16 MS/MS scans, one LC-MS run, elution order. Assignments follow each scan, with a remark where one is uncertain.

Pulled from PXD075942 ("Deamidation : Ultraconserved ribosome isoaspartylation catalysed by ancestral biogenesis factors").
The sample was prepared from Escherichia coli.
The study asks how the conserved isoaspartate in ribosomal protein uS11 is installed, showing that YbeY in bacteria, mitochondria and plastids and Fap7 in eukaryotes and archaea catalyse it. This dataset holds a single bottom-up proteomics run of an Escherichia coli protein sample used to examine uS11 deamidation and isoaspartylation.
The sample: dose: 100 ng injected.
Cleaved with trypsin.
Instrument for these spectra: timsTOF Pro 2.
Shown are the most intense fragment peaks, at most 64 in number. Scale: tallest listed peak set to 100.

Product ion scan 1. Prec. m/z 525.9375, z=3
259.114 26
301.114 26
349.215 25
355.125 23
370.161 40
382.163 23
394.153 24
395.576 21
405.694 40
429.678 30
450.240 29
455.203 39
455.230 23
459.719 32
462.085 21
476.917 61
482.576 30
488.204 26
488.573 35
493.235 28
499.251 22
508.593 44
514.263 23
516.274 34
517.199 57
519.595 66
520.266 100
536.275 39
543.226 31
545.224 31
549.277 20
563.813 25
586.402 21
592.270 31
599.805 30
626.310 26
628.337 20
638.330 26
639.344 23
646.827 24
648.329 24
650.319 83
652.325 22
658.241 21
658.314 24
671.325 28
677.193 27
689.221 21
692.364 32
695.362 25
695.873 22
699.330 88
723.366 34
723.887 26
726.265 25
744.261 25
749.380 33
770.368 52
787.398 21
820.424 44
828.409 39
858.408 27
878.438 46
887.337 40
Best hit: N(+0.98)GQAANKAAVTMPSSK, 0.50 / NGQ(+0.98)AANKAAVTMPSSK, 0.05 / another sequence or form, 0.45
The peaks do not settle the modification site.
Fragment annotation, taking the likeliest candidate: 301.114: b3, 355.125: b4-NH3, 405.694: b9-NH3 2+, 455.230: b10-NH3 2+, 514.263: b11 2+, 549.277: y5, 650.319: y6, 749.380: y7, 820.424: y8

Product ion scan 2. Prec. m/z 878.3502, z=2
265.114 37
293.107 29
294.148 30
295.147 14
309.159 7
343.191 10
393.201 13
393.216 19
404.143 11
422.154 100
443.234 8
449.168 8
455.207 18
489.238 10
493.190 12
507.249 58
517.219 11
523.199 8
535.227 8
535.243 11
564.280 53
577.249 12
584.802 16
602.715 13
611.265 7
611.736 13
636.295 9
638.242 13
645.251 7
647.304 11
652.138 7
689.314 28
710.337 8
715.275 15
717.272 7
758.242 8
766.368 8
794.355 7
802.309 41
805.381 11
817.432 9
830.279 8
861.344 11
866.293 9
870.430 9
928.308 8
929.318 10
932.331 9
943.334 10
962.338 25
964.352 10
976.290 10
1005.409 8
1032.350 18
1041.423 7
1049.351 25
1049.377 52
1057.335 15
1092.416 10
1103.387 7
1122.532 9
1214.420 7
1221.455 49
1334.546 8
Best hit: YEEITASC(+57.02)SC(+47.98)GNVM(+15.99)K, 0.90
Cleavages seen: 10 of 14
Fragment annotation: 265.114: a2, 294.148: y2, 393.216: y3, 404.143: b3-H2O, 422.154: b3, 507.249: a4, 535.243: b4, 564.280: y5, 602.715: y11-NH3 2+, 636.295: b5, 689.314: b6-H2O, 715.275: y6, 794.355: b7, 802.309: y7, 962.338: y8, 1032.350: y9-NH3, 1041.423: b9, 1049.377: y9, 1103.387: y10-NH3, 1221.455: y11, 1334.546: y12

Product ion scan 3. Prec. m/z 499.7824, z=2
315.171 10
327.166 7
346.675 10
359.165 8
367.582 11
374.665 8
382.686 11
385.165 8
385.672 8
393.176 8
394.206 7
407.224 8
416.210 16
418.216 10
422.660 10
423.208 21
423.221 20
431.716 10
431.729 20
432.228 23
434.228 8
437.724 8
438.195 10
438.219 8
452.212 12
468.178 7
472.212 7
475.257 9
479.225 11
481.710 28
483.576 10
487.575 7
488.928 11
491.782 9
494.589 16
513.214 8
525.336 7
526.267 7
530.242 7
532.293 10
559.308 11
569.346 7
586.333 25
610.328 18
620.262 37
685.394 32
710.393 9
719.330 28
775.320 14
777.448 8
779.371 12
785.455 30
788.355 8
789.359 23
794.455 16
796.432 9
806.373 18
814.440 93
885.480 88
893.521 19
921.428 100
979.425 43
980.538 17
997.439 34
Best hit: IAEVRPQVS, 0.99
Cleavages seen: 7 of 8
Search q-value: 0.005
Fragment annotation: 315.171: y3-H2O, 569.346: b5, 586.333: y5, 685.394: y6, 794.455: b7, 796.432: y7-H2O, 814.440: y7, 885.480: y8, 893.521: b8

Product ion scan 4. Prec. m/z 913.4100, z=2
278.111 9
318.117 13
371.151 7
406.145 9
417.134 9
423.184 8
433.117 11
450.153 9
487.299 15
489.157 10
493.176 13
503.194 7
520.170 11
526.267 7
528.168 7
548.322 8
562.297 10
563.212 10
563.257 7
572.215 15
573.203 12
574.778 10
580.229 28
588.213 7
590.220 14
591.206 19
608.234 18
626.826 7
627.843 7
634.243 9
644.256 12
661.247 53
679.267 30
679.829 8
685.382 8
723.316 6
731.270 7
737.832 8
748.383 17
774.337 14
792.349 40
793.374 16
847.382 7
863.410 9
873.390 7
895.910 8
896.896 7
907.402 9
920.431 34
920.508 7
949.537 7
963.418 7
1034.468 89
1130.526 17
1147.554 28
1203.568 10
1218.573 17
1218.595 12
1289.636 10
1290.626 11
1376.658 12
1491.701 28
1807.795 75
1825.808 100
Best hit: N(+0.98)GYNSAALNGDM(+15.99)NQALR, 0.65 / NGYN(+0.98)SAALNGDM(+15.99)NQALR, 0.30
The peaks do not settle the modification site.
Fragment annotation, taking the likeliest candidate: 450.153: b4, 487.299: y4, 520.170: b5-NH3, 590.220: b6-H2O, 591.206: b6-NH3, 608.234: b6, 661.247: b7-H2O, 679.267: b7, 679.829: y13-H2O 2+, 748.383: y6, 774.337: b8-H2O, 792.349: b8, 847.382: y16-NH3 2+, 863.410: y7, 920.431: y8, 963.418: b10, 1034.468: y9, 1130.526: y10-NH3, 1147.554: y10, 1218.595: y11, 1289.636: y12, 1376.658: y13, 1825.808: p

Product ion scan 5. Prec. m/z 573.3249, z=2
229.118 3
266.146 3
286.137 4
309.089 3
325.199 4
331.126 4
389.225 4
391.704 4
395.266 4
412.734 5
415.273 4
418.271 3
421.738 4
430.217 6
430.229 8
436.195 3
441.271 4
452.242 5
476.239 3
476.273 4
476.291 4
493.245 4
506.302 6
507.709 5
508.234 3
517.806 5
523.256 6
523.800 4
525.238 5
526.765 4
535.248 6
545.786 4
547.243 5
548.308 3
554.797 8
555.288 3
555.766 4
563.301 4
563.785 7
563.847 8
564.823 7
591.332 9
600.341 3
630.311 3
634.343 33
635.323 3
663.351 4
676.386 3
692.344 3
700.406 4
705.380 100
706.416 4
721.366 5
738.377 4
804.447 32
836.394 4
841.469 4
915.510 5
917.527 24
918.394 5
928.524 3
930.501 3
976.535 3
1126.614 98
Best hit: EVLVAASTVEK, 0.99
Cleavages seen: 6 of 10
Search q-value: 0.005
Fragment annotation: 229.118: b2, 441.271: b4, 476.273: y4, 563.301: y5, 634.343: y6, 705.380: y7, 804.447: y8, 917.527: y9

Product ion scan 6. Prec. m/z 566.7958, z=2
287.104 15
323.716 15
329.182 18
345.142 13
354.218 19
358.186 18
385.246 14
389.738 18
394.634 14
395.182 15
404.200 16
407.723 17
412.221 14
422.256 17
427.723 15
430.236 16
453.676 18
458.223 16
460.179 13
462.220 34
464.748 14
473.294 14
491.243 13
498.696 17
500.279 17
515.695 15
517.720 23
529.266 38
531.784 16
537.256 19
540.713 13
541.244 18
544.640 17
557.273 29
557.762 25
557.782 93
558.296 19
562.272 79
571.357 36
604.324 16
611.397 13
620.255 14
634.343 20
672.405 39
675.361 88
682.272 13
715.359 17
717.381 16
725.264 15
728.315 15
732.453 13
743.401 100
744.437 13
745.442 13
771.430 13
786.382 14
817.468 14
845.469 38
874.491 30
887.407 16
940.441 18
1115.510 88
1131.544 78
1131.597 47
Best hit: EGTGIIAGGAMR, 0.75 / another sequence or form, 0.25
Fragment annotation: 329.182: GTGI internal, 345.142: b4, 385.246: TGII internal, 458.223: b5, 464.748: y10-H2O 2+, 491.243: y5, 557.782: p-H2O 2+, 562.272: y6, 675.361: y7, 771.430: y8-NH3, 845.469: y9, 940.441: b11-H2O

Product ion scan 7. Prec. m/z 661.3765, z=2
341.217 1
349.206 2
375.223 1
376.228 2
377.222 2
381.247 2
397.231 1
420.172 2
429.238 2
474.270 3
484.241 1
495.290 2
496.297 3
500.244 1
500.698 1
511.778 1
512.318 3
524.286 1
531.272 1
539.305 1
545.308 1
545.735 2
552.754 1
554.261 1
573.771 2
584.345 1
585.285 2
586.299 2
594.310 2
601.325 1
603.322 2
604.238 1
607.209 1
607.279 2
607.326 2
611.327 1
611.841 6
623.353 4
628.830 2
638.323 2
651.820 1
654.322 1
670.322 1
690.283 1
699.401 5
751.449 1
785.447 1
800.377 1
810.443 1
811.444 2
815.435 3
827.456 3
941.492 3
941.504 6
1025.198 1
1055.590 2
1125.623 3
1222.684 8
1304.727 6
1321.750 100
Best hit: VPALNQPGGIVEK, 0.99
Cleavages seen: 6 of 12
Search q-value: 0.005
Fragment annotation: 375.223: y3, 381.247: b4, 495.290: b5, 584.345: y6-H2O, 603.322: y12-NH3 2+, 611.841: y12 2+, 623.353: b6, 699.401: y7, 810.443: y8-NH3, 827.456: y8, 941.504: y9, 1125.623: y11, 1222.684: y12, 1321.750: p

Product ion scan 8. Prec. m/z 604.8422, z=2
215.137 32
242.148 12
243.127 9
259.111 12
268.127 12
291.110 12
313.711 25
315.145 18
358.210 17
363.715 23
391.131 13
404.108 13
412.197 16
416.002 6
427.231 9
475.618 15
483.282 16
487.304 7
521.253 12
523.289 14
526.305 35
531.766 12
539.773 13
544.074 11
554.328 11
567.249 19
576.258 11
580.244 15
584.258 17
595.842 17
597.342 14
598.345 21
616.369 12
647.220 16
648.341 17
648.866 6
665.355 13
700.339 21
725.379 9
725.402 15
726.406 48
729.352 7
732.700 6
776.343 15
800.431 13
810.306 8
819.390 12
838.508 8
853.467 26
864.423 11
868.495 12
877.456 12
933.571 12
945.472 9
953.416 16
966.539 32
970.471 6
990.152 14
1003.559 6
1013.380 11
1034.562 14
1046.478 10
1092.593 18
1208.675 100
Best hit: ELLQQALTHR, 0.99
Cleavages seen: 6 of 9
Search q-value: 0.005
Fragment annotation: 215.137: a2, 427.231: y7 2+, 526.305: y4, 595.842: p-H2O 2+, 597.342: y5, 665.355: b6-H2O, 725.402: y6, 853.467: y7, 966.539: y8, 1034.562: b9

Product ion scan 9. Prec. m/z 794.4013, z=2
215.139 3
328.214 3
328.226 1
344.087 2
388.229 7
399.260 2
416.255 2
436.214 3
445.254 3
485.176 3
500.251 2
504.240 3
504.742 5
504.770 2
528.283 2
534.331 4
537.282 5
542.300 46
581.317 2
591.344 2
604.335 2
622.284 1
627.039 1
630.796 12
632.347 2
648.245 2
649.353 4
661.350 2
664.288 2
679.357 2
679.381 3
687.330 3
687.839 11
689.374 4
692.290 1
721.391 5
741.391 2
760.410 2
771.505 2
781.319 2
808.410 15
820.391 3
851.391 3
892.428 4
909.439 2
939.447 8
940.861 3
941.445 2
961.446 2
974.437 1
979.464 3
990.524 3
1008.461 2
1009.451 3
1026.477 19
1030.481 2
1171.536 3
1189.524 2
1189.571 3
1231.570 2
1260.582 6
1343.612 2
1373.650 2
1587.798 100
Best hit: TLIAYSMEHPGAAAR, 0.99
Cleavages seen: 10 of 14
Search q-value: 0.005
Fragment annotation: 215.139: b2, 328.226: b3, 388.229: y4, 399.260: b4, 445.254: y5, 504.742: y10-H2O 2+, 542.300: y6, 622.284: y12-NH3 2+, 630.796: y12 2+, 649.353: b6, 679.357: y7, 687.330: y13 2+, 808.410: y8, 909.439: b8, 939.447: y9, 1008.461: y10-H2O, 1009.451: y10-NH3, 1026.477: y10, 1171.536: y11-H2O, 1189.524: y11, 1260.582: y12, 1373.650: y13, 1587.798: p

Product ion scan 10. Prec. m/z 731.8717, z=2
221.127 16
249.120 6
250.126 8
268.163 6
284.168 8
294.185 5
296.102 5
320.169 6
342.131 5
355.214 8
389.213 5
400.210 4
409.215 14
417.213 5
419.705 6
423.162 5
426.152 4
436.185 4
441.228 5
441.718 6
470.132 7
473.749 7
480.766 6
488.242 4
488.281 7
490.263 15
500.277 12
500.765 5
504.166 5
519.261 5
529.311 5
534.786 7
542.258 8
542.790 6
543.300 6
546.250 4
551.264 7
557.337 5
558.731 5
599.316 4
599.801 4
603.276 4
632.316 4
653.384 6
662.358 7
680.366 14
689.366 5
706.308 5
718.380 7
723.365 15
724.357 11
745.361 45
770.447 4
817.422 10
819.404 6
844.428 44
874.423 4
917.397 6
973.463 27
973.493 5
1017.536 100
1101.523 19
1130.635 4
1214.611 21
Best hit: TFLQEVNNDQVR, 0.80 / another sequence or form, 0.20
Fragment annotation: 221.127: a2, 249.120: b2, 490.263: b4, 542.258: y9-H2O 2+, 551.264: y9 2+, 718.380: b6, 723.365: p-NH3 2+, 745.361: y6, 844.428: y7, 973.463: y8, 1101.523: y9, 1214.611: y10

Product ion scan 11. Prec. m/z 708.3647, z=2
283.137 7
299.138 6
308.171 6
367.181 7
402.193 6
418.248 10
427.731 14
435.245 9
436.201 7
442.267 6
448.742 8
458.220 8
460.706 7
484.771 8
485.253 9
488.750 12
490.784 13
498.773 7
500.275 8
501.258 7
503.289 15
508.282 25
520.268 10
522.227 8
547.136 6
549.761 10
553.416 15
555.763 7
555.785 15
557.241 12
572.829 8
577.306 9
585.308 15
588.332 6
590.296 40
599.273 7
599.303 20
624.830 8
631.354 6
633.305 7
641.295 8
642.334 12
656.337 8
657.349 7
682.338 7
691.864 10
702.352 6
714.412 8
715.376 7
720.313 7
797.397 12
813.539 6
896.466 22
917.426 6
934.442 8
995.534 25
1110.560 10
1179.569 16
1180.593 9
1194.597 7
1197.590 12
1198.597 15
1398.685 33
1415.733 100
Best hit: VFQTHSPVVDSIS, 0.65 / another sequence or form, 0.35
Fragment annotation: 448.742: b8 2+, 520.268: y5, 555.785: b10 2+, 590.296: b11-H2O 2+, 599.303: b11 2+, 682.338: b6-H2O, 797.397: b7, 896.466: b8, 995.534: b9, 1110.560: b10, 1179.569: b11-H2O, 1197.590: b11, 1198.597: b11 isotope

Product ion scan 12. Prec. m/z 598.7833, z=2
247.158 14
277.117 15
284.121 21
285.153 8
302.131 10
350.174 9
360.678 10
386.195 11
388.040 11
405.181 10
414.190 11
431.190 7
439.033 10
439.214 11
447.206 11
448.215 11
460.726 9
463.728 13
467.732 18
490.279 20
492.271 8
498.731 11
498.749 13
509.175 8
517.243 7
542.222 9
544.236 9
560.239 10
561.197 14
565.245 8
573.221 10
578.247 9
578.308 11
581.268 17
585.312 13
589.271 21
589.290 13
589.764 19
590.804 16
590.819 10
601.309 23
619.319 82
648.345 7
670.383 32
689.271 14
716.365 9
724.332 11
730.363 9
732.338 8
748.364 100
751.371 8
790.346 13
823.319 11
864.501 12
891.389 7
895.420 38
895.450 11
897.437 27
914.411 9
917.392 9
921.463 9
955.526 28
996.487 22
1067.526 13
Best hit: Q(+0.98)ATFEEMIAR, 0.98
Cleavages seen: 6 of 9
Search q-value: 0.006
Fragment annotation: 277.117: FE internal, 284.121: b3-H2O, 302.131: b3, 431.190: b4-H2O, 439.214: y7-H2O 2+, 448.215: y7 2+, 490.279: y4, 498.749: y8 2+, 560.239: b5-H2O, 578.247: b5, 601.309: y5-H2O, 619.319: y5, 689.271: b6-H2O, 730.363: y6-H2O, 748.364: y6, 895.420: y7, 996.487: y8, 1067.526: y9

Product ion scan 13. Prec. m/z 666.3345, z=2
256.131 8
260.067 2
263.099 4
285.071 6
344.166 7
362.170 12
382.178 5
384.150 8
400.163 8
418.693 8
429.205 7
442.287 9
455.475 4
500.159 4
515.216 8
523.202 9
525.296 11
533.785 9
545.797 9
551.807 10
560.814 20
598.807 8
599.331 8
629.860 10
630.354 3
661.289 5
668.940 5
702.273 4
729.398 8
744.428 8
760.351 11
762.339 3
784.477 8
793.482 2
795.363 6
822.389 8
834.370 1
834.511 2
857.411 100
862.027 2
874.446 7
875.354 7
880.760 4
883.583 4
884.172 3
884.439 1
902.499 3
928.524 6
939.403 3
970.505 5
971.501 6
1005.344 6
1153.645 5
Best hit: DFVIPGNDDAIR, 0.55 / another sequence or form, 0.45
Fragment annotation: 263.099: b2, 344.166: b3-H2O, 362.170: b3, 384.150: PGND internal, 429.205: y8 2+, 760.351: y7, 857.411: y8, 970.505: y9

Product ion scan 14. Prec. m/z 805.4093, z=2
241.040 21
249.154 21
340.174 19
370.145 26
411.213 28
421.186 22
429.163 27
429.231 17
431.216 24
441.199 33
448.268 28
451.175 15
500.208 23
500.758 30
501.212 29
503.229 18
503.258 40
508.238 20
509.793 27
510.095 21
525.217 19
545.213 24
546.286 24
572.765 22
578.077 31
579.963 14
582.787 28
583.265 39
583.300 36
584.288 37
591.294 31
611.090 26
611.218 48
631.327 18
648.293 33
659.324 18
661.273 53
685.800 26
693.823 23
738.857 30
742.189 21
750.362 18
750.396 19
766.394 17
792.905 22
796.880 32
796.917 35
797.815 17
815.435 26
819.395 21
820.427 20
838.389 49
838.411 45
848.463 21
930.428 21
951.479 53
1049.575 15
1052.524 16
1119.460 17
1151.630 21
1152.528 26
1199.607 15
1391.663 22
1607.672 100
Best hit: ETDIVTLPIQHDSAA, 0.65 / another sequence or form, 0.35
Fragment annotation: 441.199: b4-H2O, 500.208: y5, 631.327: a6, 659.324: b6, 796.880: p-NH3 2+, 838.411: y8, 951.479: y9, 1052.524: y10

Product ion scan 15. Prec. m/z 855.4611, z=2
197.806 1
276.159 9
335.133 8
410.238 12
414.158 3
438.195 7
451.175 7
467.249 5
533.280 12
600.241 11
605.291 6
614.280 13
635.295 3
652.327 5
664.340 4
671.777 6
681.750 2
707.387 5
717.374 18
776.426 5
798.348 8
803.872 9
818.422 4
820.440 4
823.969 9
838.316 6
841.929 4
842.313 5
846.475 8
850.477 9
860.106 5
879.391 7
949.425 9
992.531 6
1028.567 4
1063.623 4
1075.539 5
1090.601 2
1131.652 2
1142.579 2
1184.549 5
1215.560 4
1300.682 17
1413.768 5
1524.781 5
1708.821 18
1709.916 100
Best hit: APQLGTNPLTIAGEAEK, 0.85 / another sequence or form, 0.15
Cleavages seen: 6 of 16
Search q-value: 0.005
Fragment annotation: 276.159: y2, 410.238: b4, 664.340: b7-H2O, 707.387: y14 2+, 717.374: y7, 818.422: y8, 1028.567: y10, 1300.682: y13, 1413.768: y14, 1524.781: y15-NH3, 1709.916: p

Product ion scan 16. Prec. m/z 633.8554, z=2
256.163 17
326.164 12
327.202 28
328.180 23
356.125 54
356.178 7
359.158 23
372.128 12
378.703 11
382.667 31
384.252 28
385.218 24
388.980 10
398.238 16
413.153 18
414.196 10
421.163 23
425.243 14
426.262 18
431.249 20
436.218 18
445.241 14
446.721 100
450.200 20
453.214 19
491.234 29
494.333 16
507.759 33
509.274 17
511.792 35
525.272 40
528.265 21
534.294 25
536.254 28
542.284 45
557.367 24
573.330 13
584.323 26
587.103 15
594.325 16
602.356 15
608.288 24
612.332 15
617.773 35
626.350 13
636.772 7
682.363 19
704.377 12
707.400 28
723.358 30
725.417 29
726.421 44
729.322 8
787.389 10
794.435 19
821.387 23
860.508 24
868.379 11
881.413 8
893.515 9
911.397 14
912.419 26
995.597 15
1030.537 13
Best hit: VVADIAGVPAQIN, 0.75 / another sequence or form, 0.25
Fragment annotation: 445.241: y4, 525.272: y5-NH3, 542.284: y5, 626.350: b7, 707.400: b8-H2O, 725.417: b8, 893.515: b10